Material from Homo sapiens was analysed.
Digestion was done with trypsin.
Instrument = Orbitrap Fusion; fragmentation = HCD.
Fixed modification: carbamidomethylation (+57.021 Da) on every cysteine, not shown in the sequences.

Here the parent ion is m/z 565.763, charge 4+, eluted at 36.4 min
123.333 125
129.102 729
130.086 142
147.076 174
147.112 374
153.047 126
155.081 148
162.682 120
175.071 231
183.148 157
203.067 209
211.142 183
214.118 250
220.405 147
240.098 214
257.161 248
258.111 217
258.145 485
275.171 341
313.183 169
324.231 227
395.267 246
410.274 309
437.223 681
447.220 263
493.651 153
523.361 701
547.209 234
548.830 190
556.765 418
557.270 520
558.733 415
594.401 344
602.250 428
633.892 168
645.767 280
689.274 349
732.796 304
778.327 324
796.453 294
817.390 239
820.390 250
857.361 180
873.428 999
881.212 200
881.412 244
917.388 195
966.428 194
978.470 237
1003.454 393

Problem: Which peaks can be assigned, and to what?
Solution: 147.112: y1 +K, 275.171: y2 +Q, 447.220: y4 +GD, 778.327: y7 +SED, 558.733: y11++, 602.250: y12++ +S, 645.767: y13++ +S, 689.274: y14++ +S, 732.796: y15++ +S, 410.274: b4, 523.361: b5 +L, 594.401: b6 +A, 796.453: b8 +SD, 129.102: y1-H2O, 130.086: y1-NH3, 257.161: y2-H2O, 258.145: y2-NH3, 917.388: y19-NH3++, 324.231: int PLL, 395.267: int APLL

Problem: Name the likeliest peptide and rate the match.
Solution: KAPLLASDSSSSGGSHSEDGDQK
Reliability: 99%

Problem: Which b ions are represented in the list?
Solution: b4, b5, b6 and b8.

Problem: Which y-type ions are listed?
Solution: y1, y2, y4, y7, y11, y12, y13, y14 and y15.

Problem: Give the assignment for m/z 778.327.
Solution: At m/z 778.327: y7, corresponding to the last 7 residues (SEDGDQK), charge 1+.

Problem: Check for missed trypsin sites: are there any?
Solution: 1, namely after K1.